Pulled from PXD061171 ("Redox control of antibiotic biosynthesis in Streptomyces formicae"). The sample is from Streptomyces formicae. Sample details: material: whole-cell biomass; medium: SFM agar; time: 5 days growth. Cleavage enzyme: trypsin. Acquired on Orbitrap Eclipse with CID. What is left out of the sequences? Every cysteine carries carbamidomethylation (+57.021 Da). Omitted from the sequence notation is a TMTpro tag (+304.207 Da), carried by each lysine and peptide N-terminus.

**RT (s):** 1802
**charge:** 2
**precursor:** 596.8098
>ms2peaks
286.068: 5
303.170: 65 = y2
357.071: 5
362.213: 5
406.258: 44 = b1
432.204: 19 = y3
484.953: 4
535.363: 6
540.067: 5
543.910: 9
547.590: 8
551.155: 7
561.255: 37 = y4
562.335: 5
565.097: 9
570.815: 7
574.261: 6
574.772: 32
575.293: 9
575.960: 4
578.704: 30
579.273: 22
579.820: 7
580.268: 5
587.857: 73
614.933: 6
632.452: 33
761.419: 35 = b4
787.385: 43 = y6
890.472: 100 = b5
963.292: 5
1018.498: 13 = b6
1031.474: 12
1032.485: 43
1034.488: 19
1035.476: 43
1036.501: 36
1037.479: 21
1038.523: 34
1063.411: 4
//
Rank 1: TPEEEQR - 99%
Modified residues: only the fixed ones
Formula: C43[13C]7H82N12[15N]2O19
Monoisotopic mass: 1191.6056 Da
Intensity explained: 41%
Backbone bonds with an ion: 5 of 6
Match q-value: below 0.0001
Source protein: Uncharacterized protein, similar to the N-terminal domain of Lon protease (KY5_2035, A0A291Q6E1)
Taxon: Streptomyces formicae
Residues whose order the peaks leave open: P2-E3